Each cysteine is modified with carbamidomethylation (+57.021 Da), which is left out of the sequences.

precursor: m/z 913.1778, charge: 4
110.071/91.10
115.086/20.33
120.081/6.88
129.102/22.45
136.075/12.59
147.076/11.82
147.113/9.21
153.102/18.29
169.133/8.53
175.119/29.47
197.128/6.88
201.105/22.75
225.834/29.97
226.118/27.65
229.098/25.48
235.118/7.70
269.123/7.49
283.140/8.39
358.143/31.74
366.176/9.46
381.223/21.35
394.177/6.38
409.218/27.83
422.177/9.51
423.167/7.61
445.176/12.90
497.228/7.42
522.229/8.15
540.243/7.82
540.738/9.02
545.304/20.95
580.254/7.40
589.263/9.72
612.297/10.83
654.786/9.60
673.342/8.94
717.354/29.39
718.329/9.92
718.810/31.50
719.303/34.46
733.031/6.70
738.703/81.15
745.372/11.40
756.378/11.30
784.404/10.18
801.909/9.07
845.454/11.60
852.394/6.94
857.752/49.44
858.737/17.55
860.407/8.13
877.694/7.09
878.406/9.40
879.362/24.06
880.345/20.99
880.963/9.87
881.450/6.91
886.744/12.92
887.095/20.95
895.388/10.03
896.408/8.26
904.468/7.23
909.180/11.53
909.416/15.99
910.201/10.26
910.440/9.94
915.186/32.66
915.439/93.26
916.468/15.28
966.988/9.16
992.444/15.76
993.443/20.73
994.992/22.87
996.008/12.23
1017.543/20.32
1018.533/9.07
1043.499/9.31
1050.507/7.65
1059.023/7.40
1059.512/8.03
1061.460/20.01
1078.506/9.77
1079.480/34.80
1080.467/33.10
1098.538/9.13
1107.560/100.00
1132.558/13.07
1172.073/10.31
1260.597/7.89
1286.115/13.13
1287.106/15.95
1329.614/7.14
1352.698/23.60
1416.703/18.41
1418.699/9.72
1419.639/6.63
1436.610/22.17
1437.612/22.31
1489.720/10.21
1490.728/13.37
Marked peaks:
175.119 → y1 +R
545.304 → y4 +QLE
717.354 → y6 +GD
845.454 → y7 +K
916.468 → y8 +A
1017.543 → y9 +T
1132.558 → y10 +D
1260.597 → y11 +Q
1489.720 → y13 +TQ
745.372 → y13²⁺
801.909 → y14²⁺ +I
994.992 → y18²⁺
1059.023 → y19²⁺ +Q
1107.560 → y20²⁺ +P
738.703 → y20³⁺
1172.073 → y21²⁺ +E
1286.115 → y23²⁺ +PM
857.752 → y23³⁺
1329.614 → y24²⁺ +S
886.744 → y24³⁺
1043.499 → y29³⁺
423.167 → b4
522.229 → b5 +V
879.362 → b9
992.444 → b10 +I
1079.480 → b11 +S
540.243 → b11²⁺
1436.610 → b14 +PME
718.810 → b14²⁺
1078.506 → b31³⁺
1050.507 → y19-NH3²⁺
1098.538 → y20-H2O²⁺
1061.460 → b11-H2O
580.254 → b12-NH3²⁺
201.105 → internal PM-CO
226.118 → internal PQ
229.098 → internal PM
283.140 → internal PQG
358.143 → internal PME
445.176 → internal SPME
612.297 → internal PQGTLD
110.071 → imm H
1437.612 → b14 M+1
1490.728 → y13 M+1
Likeliest peptide: TSN(-nh3)HVGNGEISPMEPQGTLDITQQDTAKGDQLER, probability 60%; or TSNHVGN(-nh3)GEISPMEPQGTLDITQQDTAKGDQLER, probability 10%
These differ only in where the modification sits.
Observed mass: 3648.682 Da

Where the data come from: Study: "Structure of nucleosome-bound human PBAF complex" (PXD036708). The biological material was derived from Homo sapiens. Experimental condition: strain: Expi293F; material: purified recombinant PBAF complex bound to acetylated nucleosome; treatment: DSS cross-linking with ADP-BeF3. Digested with trypsin. Data were collected with HCD fragmentation on Q Exactive.